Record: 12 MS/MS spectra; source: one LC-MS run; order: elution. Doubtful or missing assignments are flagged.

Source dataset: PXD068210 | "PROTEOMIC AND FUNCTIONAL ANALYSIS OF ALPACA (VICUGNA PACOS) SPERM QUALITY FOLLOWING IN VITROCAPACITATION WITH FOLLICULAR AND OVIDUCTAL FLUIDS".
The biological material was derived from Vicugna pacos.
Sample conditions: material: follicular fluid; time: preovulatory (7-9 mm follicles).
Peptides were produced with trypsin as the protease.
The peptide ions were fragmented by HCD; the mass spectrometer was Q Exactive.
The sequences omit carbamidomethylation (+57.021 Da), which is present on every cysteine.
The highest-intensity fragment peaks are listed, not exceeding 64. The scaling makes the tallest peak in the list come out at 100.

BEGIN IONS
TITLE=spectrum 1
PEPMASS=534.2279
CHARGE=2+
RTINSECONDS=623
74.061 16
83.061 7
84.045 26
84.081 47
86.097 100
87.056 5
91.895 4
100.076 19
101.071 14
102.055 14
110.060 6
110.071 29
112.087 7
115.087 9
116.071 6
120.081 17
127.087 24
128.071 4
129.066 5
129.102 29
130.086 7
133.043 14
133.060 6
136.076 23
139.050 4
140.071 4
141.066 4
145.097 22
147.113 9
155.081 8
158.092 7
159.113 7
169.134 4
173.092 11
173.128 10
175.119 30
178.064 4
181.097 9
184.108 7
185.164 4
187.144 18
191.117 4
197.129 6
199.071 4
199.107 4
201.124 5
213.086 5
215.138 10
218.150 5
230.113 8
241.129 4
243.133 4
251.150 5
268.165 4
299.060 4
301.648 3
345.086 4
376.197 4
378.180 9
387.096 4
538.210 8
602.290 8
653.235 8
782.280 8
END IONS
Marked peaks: 147.113 y1 +K, 218.150 y2 +A, 378.180 y3 +C, 538.210 y4 +C, 653.235 y5 +D, 782.280 y6 +E, 173.092 b2 +AT, 129.102 y1-H2O, 130.086 y1-NH3, 201.124 y2-NH3, 155.081 b2-H2O, 268.165 b3-H2O, 145.097 a2, 74.061 imm T, 84.045 imm E-H2O, 84.081 imm K-NH3, 86.097 imm L/I, 102.055 imm E, 133.043 imm C(cam)
Matches:
* ATLEDCCAK	firm
Calculated monoisotopic mass: 1066.4423 Da
Precursor error: -1.0 ppm
Cleavages seen: 7 of 8
Measured neutral mass: 1066.441 Da

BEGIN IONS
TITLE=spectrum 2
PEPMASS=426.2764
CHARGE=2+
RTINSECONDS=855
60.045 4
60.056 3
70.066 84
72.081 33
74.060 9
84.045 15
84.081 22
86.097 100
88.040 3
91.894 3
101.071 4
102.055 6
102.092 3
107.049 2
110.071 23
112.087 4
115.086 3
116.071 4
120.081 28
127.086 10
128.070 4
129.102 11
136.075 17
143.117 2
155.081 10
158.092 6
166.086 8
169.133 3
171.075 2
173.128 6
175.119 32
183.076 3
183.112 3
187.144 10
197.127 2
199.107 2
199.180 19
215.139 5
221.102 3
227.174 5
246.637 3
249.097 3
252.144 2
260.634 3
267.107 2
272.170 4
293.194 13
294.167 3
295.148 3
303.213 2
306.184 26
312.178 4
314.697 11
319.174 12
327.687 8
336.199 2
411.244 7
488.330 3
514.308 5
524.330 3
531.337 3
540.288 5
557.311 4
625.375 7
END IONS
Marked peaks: 175.119 y1 +R, 312.178 y2 +H, 411.244 y3 +V, 524.330 y4 +I, 625.375 y5 +T, 227.174 b2 +LL, 158.092 y1-NH3, 294.167 y2-H2O, 295.148 y2-NH3, 199.180 a2, 72.081 imm V, 74.060 imm T, 86.097 imm L/I, 110.071 imm H, 112.087 imm R-NH3
Matches:
* LLTIVHR	fair
Measured neutral mass: 850.538 Da

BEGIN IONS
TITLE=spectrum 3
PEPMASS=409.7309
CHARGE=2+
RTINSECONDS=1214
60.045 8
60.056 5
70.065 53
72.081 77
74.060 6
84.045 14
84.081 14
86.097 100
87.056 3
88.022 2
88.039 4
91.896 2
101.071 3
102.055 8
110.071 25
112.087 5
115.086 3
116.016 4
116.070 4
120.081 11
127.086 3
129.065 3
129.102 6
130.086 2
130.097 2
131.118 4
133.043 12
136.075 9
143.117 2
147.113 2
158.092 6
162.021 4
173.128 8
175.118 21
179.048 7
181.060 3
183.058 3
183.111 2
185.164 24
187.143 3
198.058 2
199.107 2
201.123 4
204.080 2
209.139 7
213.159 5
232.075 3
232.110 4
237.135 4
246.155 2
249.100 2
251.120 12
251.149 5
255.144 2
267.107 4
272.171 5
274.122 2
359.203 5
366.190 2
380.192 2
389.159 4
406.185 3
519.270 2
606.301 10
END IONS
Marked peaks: 175.118 y1 +R, 246.155 y2 +A, 406.185 y3 +C, 519.270 y4 +I, 606.301 y5 +S, 213.159 b2 +VL, 158.092 y1-NH3, 389.159 y3-NH3, 185.164 a2, 173.128 int LS-CO, 183.111 int LS-H2O, 201.123 int LS, 204.080 int CA-CO, 232.075 int CA, 274.122 int IC, 60.045 imm S, 72.081 imm V, 86.097 imm L/I, 112.087 imm R-NH3, 133.043 imm C(cam)
Matches:
* VLSICAR	fair
Measured neutral mass: 817.447 Da

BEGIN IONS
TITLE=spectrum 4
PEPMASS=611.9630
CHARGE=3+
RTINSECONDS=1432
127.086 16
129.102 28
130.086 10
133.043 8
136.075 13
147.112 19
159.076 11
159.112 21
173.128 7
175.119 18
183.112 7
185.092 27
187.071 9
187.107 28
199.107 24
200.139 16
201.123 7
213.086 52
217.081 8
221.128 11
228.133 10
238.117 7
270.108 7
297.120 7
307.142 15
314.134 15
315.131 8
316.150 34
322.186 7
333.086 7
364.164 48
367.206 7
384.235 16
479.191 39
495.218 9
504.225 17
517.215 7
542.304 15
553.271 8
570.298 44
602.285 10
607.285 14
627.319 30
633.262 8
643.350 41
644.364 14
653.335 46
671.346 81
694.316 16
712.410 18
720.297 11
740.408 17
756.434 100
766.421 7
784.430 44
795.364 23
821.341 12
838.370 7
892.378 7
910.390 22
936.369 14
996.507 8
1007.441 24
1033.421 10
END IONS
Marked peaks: none made
Matches: none found
Measured neutral mass: 1832.867 Da

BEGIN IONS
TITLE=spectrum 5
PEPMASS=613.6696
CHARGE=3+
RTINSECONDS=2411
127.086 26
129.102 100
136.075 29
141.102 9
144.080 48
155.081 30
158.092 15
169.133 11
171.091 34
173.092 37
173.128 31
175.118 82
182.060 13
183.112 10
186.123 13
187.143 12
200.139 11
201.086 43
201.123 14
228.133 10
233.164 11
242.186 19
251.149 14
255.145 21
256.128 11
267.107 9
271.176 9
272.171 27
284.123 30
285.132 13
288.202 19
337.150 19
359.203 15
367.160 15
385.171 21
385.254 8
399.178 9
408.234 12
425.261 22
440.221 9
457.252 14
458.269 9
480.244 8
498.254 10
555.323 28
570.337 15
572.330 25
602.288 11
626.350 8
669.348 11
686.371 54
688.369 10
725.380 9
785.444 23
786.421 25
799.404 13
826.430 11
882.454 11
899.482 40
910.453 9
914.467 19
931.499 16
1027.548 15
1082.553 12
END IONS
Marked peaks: 175.118 y1 +R, 288.202 y2 +L, 425.261 y3 +H, 572.330 y4 +F, 686.371 y5 +N, 785.444 y6 +V, 899.482 y7 +N, 201.086 b2 +AE, 725.380 b7, 826.430 b8 +T, 158.092 y1-NH3, 271.176 y2-NH3, 408.234 y3-NH3, 669.348 y5-NH3, 882.454 y7-NH3, 173.092 a2, 284.123 int PGE, 385.171 int PGET, 399.178 int NFH, 498.254 int PGETL
Matches:
* AELKPGETLNVNFHLR as its M+1 isotope	firm
Calculated monoisotopic mass: 1836.9846 Da
Cleavages seen: 10 of 15
Measured neutral mass: 1837.987 Da (M+1 peak)

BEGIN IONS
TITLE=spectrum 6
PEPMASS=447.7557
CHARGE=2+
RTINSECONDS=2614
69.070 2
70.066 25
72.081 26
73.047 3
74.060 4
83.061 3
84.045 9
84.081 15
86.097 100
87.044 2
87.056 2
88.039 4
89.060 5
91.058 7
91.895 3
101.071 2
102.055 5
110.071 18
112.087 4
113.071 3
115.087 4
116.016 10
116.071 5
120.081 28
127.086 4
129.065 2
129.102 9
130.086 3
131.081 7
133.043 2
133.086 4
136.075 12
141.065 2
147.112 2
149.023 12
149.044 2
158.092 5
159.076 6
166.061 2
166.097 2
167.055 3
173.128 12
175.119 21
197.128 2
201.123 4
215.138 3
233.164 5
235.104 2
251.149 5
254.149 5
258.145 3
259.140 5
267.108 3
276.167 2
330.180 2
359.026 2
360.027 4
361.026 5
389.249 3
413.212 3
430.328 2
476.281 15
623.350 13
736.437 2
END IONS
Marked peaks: 175.119 y1 +R, 276.167 y2 +T, 389.249 y3 +L, 476.281 y4 +S, 623.350 y5 +F, 736.437 y6 +L, 159.076 b2 +AS, 158.092 y1-NH3, 259.140 y2-NH3, 141.065 b2-H2O, 254.149 b3-H2O, 131.081 a2, 173.128 int SL-CO, 197.128 int LT-H2O, 201.123 int SL, 215.138 int LT, 74.060 imm T, 86.097 imm L/I, 112.087 imm R-NH3, 120.081 imm F
Matches:
* ASLFSLTR	firm
Calculated monoisotopic mass: 893.4971 Da
Precursor error: -0.2 ppm
Cleavages seen: 6 of 7
Measured neutral mass: 893.497 Da

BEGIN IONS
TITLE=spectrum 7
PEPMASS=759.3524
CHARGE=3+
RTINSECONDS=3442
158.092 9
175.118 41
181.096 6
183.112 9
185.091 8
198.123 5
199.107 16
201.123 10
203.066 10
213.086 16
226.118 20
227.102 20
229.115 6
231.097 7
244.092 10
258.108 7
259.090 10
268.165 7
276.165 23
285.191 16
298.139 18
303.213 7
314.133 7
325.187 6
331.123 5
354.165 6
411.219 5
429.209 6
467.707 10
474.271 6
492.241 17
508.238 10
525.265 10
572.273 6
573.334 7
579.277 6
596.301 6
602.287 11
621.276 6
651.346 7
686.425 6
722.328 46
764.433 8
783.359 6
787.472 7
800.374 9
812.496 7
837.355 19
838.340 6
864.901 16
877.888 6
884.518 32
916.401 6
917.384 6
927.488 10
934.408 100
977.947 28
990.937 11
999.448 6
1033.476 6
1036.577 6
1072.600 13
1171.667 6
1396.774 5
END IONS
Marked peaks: 175.118 y1 +R, 276.165 y2 +T, 492.241 y4 +SE, 621.276 y5 +E, 722.328 y6 +T, 837.355 y7 +D, 934.408 y8 +P, 467.707 y8++, 1033.476 y9 +V, 259.090 b2 +EE, 800.374 b7, 158.092 y1-NH3, 916.401 y8-H2O, 917.384 y8-NH3, 508.238 y9-H2O++, 354.165 b3-H2O, 525.265 b4-H2O, 596.301 b5-H2O, 231.097 a2, 183.112 int LS-H2O, 185.091 int PD-CO, 201.123 int LS, 203.066 int SD, 213.086 int PD, 229.115 int DL, 244.092 int DQ, 258.108 int AAD, 285.191 int IK(carb), 314.133 int PDT, 325.187 int QVP, 331.123 int SDQ, 429.209 int K(carb)AAD
Matches:
* EEIK(carb)AADLSDQVPDTESETR	good
Calculated monoisotopic mass: 2275.0452 Da
Precursor error: -4.3 ppm
Cleavages seen: 10 of 19
Measured neutral mass: 2275.035 Da

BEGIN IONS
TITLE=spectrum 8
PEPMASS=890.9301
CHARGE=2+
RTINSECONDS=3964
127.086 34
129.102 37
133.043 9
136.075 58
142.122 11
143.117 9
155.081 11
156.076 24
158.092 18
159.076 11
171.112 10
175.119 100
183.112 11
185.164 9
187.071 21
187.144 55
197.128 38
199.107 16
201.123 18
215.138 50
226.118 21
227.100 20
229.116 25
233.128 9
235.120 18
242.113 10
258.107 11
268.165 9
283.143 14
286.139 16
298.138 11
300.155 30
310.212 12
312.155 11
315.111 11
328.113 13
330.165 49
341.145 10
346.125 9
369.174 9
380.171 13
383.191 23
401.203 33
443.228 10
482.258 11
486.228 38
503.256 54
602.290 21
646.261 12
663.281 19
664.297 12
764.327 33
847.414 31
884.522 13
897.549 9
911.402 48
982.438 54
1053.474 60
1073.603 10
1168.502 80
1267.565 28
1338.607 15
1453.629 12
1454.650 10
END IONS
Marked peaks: 175.119 y1 +R, 503.256 y5, 663.281 y6 +C, 764.327 y7 +T, 911.402 y8 +F, 982.438 y9 +A, 1053.474 y10 +A, 1168.502 y11 +D, 1267.565 y12 +V, 1338.607 y13 +A, 1453.629 y14 +D, 215.138 b2 +IT, 158.092 y1-NH3, 486.228 y5-NH3, 646.261 y6-NH3, 197.128 b2-H2O, 310.212 b3-H2O, 187.144 a2, 127.086 int PG-CO, 143.117 int AV-CO, 155.081 int PG, 159.076 int DA-CO, 171.112 int AV, 187.071 int DA, 201.123 int LD-CO, 229.116 int LD, 242.113 int PGS, 258.107 int DAA, 286.139 int DAV, 300.155 int LDA, 312.155 int TLD-H2O, 315.111 int CPG, 330.165 int TLD, 401.203 int TLDA, 133.043 imm C(cam)
Matches:
* ITLDAVDAAFTCPGSSR	firm
Calculated monoisotopic mass: 1779.8461 Da
Precursor error: -0.3 ppm
Cleavages seen: 12 of 16
Measured neutral mass: 1779.846 Da

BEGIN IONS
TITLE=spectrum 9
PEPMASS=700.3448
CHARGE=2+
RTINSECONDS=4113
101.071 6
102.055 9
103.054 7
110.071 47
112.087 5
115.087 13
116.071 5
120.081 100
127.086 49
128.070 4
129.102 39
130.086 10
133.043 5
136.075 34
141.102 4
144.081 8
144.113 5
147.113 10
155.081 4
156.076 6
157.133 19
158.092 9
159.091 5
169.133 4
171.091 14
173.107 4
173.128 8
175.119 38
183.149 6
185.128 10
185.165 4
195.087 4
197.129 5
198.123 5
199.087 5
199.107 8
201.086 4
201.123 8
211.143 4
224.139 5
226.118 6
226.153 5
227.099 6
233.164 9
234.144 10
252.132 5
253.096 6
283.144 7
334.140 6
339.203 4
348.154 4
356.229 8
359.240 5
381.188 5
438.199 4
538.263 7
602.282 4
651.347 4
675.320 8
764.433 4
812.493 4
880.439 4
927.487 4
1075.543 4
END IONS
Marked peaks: none made
Matches: unidentified
Measured neutral mass: 1398.675 Da

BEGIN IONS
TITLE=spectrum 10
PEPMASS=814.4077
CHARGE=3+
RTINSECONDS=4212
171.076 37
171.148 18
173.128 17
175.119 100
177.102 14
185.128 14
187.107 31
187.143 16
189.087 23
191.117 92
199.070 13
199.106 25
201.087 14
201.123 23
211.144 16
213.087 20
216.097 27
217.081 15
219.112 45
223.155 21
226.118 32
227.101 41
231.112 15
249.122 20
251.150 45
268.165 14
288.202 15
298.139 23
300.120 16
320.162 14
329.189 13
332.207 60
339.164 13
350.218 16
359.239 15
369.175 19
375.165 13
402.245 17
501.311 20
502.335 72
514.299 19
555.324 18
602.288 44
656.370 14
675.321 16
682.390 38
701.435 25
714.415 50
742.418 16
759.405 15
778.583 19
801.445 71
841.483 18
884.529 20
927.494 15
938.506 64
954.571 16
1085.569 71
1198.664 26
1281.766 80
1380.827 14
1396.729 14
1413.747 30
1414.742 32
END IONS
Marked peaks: 175.119 y1 +R, 288.202 y2 +I, 502.335 y4 +LT, 714.415 y6 +PD, 801.445 y7 +S, 938.506 y8 +H, 1085.569 y9 +F, 1198.664 y10 +I, 1413.747 y12 +SQ, 219.112 b2 +AF, 320.162 b3 +T, 1396.729 y12-NH3, 191.117 a2, 300.120 int SPD, 1414.742 y12 isotope
Matches:
* AFTSEGFTSVSQIFHSPDLTIR as its M+1 isotope	good
Calculated monoisotopic mass: 2439.2070 Da
Cleavages seen: 11 of 21
Measured neutral mass: 2440.201 Da (M+1 peak)

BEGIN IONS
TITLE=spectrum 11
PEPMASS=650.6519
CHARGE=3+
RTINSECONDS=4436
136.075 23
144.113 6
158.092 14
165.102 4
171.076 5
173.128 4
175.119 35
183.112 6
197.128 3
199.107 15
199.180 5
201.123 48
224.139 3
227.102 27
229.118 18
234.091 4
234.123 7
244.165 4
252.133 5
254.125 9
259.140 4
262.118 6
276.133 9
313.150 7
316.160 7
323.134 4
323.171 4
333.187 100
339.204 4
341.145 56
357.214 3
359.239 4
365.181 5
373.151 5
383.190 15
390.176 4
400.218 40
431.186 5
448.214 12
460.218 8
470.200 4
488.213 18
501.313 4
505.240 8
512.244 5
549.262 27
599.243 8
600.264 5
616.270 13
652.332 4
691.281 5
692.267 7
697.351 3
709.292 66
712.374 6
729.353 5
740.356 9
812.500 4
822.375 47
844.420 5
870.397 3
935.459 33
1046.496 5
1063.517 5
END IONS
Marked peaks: 175.119 y1 +R, 333.187 y3 +GT, 448.214 y4 +D, 549.262 y5 +T, 709.292 y6 +C, 822.375 y7 +L, 935.459 y8 +L, 1063.517 y9 +Q, 229.118 b2 +DL, 400.218 b3 +K(carb), 740.356 b6 +PEN, 158.092 y1-NH3, 259.140 y2-NH3, 316.160 y3-NH3, 431.186 y4-NH3, 691.281 y6-H2O, 692.267 y6-NH3, 1046.496 y9-NH3, 383.190 b3-NH3, 870.397 b7-NH3, 201.123 a2, 199.107 int PE-CO, 227.102 int PE, 234.123 int NF-CO, 262.118 int NF, 276.133 int FQ, 323.134 int PEN-H2O, 341.145 int PEN, 390.176 int NFQ, 488.213 int PENF, 512.244 int K(carb)PEN, 616.270 int PENFQ, 729.353 int PENFQL
Matches:
* DLK(carb)PENFQLLCTDGTR	good
Calculated monoisotopic mass: 1948.9313 Da
Precursor error: +1.3 ppm
Cleavages seen: 11 of 15
Measured neutral mass: 1948.934 Da

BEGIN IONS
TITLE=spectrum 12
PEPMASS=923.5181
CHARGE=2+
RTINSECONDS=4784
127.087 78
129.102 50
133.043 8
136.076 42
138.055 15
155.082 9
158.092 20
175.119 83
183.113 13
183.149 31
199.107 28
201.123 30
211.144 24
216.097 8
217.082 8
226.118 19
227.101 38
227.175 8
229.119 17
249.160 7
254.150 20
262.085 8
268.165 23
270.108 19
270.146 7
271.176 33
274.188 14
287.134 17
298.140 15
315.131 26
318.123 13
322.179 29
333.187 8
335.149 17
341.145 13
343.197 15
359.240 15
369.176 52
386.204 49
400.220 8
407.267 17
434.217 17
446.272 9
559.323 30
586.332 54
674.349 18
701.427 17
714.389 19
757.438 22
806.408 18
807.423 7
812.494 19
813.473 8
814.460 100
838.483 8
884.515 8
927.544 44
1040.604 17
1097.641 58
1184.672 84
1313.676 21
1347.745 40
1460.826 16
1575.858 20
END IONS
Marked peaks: 175.119 y1 +R, 335.149 y2 +C, 434.217 y3 +V, 757.438 y6 +PLI, 814.460 y7 +G, 927.544 y8 +I, 1097.641 y10 +GL, 1184.672 y11 +S, 1347.745 y12 +Y, 1460.826 y13 +L, 1575.858 y14 +D, 271.176 b2 +VK(carb), 386.204 b3 +D, 806.408 b7, 158.092 y1-NH3, 318.123 y2-NH3, 254.150 b2-NH3, 369.176 b3-NH3, 127.087 int GP-CO, 155.082 int GP, 183.149 int PL-CO, 201.123 int DL-CO, 211.144 int PL, 227.175 int LI, 229.119 int DL, 268.165 int IGP, 287.134 int K(carb)D, 400.220 int K(carb)DL, 133.043 imm C(cam), 136.076 imm Y
Matches:
* VK(carb)DLYSGLIGPLIVCR	tentative
* (carb)-VKDLYSGLIGPLIVCR	speculative
Localization is not certain.
Measured neutral mass: 1845.022 Da